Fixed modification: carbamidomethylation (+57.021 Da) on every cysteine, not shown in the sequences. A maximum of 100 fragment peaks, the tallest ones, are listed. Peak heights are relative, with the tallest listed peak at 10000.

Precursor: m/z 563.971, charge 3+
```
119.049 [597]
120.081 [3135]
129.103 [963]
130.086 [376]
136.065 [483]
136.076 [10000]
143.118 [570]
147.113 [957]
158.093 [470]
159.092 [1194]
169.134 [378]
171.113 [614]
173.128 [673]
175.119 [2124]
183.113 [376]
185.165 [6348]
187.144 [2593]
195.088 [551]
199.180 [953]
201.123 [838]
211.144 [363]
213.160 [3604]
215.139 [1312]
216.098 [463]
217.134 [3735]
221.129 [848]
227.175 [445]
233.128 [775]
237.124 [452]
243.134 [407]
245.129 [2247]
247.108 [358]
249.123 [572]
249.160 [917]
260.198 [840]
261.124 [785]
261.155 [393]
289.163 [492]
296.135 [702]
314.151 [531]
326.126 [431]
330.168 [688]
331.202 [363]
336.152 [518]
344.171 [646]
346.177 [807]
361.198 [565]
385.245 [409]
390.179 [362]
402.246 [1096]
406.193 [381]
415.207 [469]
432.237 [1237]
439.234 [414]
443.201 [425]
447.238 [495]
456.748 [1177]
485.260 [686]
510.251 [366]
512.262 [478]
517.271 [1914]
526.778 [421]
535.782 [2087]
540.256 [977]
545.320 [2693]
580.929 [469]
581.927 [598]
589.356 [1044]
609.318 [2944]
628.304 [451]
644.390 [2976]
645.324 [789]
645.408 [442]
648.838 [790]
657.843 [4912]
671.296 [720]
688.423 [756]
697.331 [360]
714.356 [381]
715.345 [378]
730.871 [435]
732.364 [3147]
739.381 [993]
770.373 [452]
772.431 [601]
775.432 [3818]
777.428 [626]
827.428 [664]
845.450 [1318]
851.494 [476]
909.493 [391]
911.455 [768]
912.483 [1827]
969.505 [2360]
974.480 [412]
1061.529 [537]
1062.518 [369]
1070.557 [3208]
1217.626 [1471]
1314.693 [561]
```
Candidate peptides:
  VLYPFTGHMVLAWR	99%
Modifications: none
Intensity explained: 67%
Bond coverage: 12 of 13
Fragment annotation:
ion	m/z
immonium Y	136.076
a2	185.165
y11²⁺	657.843
y6	775.432
int(PF-CO)	217.134
b2	213.160
y9	1070.557
immonium F	120.081
y5	644.390
y10²⁺	609.318
y4	545.320
y8	969.505
int(PF)	245.129
y1	175.119
y9²⁺	535.782
y7	912.483
y10	1217.626
prec²⁺	845.450
y3	432.237
immonium W	159.092
y7²⁺	456.748
y12²⁺	739.381
int(PFTGH)	540.256
int(FT-CO)	221.129
int(PFT)	346.177
y11-H2O²⁺	648.838
int(YP)	261.124
int(YP-CO)	233.128
int(PFTGHM)	671.296
int(TGH)	296.135
y8²⁺	485.260
y2-NH3	344.171
int(FT)	249.123
y2	361.198
y11	1314.693
int(GH)	195.088
y1-NH3	158.093
y3-NH3	415.207
y12-NH3²⁺	730.871
int(GHM)	326.126
int(FTGH)	443.201
y9-H2O²⁺	526.778

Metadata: Proteins were cut into peptides with trypsin. Fragmentation was done with HCD.